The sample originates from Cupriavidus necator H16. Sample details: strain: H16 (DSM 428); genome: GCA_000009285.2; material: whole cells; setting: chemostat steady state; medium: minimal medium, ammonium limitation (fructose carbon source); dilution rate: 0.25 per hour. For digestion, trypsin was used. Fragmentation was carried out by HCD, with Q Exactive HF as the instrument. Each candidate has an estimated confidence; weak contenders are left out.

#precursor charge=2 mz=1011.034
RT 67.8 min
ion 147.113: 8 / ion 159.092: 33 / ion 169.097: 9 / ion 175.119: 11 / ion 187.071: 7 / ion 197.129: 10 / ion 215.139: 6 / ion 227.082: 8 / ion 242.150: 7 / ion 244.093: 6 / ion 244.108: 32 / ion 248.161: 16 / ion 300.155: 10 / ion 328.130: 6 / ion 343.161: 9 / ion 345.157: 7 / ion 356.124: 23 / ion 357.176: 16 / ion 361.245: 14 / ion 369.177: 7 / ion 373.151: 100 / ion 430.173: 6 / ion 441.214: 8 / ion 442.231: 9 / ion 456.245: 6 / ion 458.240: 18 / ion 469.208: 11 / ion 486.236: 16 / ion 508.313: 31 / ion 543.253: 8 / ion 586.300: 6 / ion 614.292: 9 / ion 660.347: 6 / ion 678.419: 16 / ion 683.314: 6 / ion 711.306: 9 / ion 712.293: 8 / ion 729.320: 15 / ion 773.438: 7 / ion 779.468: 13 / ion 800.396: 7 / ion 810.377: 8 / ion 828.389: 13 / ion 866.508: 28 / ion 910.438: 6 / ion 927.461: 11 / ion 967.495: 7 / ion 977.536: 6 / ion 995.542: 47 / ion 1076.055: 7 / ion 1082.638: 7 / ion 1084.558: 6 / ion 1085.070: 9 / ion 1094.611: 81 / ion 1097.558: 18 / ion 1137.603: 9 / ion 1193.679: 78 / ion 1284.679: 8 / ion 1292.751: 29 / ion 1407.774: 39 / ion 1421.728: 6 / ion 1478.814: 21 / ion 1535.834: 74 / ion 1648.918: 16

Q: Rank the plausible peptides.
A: {"WGEIGADVVVESTGIFLTK": "high"}

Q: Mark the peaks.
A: 147.113 (y1), 159.092 (Imm-W), 187.071 (internal GE), 197.129 (internal LT-H2O), 215.139 (internal LT), 242.150 (internal IGA), 244.093 (internal GAD), 244.108 (b2), 248.161 (y2), 300.155 (internal GEI), 343.161 (internal GADV), 345.157 (a3), 357.176 (internal GEIG), 361.245 (y3), 373.151 (b3), 458.240 (a4), 486.236 (b4), 508.313 (y4), 543.253 (b5), 586.300 (a6), 614.292 (b6), 678.419 (y6), 711.306 (b7-H2O), 729.320 (b7), 779.468 (y7), 800.396 (a8), 810.377 (b8-H2O), 828.389 (b8), 927.461 (b9), 977.536 (y9-H2O), 995.542 (y9), 1094.611 (y10), 1193.679 (y11), 1292.751 (y12), 1407.774 (y13), 1478.814 (y14), 1535.834 (y15), 1648.918 (y16)

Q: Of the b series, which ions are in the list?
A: b2, b3, b4, b5, b6, b7, b8 and b9.

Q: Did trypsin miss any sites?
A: It has none.